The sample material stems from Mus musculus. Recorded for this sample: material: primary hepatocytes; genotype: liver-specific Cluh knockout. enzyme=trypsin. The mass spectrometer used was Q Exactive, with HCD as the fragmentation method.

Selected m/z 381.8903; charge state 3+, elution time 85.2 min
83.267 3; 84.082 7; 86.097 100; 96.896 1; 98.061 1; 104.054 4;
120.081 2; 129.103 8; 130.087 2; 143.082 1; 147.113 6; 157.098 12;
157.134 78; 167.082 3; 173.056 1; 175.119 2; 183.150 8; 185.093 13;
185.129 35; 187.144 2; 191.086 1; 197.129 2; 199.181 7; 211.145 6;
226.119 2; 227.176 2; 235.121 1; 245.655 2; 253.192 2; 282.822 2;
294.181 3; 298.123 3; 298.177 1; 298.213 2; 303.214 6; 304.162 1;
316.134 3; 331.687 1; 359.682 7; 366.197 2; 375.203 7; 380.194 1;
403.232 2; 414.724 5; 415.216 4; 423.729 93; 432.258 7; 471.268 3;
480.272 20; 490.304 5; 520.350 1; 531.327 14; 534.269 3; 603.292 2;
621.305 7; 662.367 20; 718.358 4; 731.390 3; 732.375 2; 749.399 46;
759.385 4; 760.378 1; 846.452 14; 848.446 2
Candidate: ALLPSMVERK, probability 0.99
Formula: C50H90N14O14S | Cleavages seen: 8 of 9 | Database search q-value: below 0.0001 | Species: Mus musculus | Precursor neutral mass: 1142.649 Da
Peak labels:
y1: 147.113
y2: 303.214
y3: 432.258
y4: 531.327
y5: 662.367
y5 2+: 331.687
y6: 749.399
y6 2+: 375.203
y7: 846.452
y7 2+: 423.729
y7 3+: 282.822
y8 2+: 480.272
b2: 185.129
b3: 298.213
y1-H2O: 129.103
y1-NH3: 130.087
y6-H2O: 731.390
y6-NH3: 732.375
y6-H2O 2+: 366.197
y7-H2O 2+: 414.724
y7-NH3 2+: 415.216
y8-H2O 2+: 471.268
a2: 157.134
internal PS-CO: 157.098
internal PS-H2O: 167.082
internal LP-CO: 183.150
internal PS: 185.093
internal LL-CO: 199.181
internal LP: 211.145
internal LL: 227.176
internal PSM-H2O: 298.123
internal LPS: 298.177
internal PSM: 316.134
K-NH3 immonium: 84.082
L/I immonium: 86.097
M immonium: 104.054